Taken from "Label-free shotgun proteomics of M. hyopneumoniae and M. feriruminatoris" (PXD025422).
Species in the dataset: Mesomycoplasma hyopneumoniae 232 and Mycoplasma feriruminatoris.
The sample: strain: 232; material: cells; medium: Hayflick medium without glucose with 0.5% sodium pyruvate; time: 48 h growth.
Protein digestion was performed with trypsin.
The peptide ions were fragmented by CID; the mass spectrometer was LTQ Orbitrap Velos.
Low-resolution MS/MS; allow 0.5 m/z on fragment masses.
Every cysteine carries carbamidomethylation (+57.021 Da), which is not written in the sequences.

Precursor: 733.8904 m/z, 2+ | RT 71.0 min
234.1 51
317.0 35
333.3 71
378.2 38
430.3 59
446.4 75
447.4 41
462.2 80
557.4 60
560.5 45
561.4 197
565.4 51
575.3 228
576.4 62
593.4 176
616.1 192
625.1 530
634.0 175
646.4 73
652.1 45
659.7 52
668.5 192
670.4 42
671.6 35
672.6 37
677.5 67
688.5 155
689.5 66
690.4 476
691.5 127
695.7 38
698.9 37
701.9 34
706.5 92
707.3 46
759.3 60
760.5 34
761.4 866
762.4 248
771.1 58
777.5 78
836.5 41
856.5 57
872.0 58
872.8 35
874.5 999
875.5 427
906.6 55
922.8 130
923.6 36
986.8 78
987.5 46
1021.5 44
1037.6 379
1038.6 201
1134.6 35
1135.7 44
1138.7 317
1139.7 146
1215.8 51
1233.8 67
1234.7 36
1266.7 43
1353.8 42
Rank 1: ISQTYLAEDLVSK - 0.99
Modifications: none
Chemical formula: C65H107N15O23
Explained intensity: 81%
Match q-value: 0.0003
Species: Mesomycoplasma hyopneumoniae
Annotated peaks: y8 at 874.5, y7 at 761.4, y11-H2O^2+ at 625.1, y6 at 690.4, y8 isotope at 875.5, y9 at 1037.6, y10 at 1138.7, y7 isotope at 762.4, b5-H2O at 575.3, y9 isotope at 1038.6, y5 at 561.4, y12-H2O^2+ at 668.5, b5 at 593.4, y11^2+ at 634.0, b6-H2O at 688.5, y10 isotope at 1139.7, y6 isotope at 691.5, b6 at 706.5, b7 at 777.5, y4 at 446.4, y3 at 333.3, y12^2+ at 677.5, b11 at 1233.8, b4 at 430.3, y8-H2O at 856.5, b8 at 906.6, b11-H2O at 1215.8, y2 at 234.1, a5 at 565.4, b6 isotope at 707.3, b9 at 1021.5, y11 at 1266.7, y12 at 1353.8, b11 isotope at 1234.7, b10 at 1134.6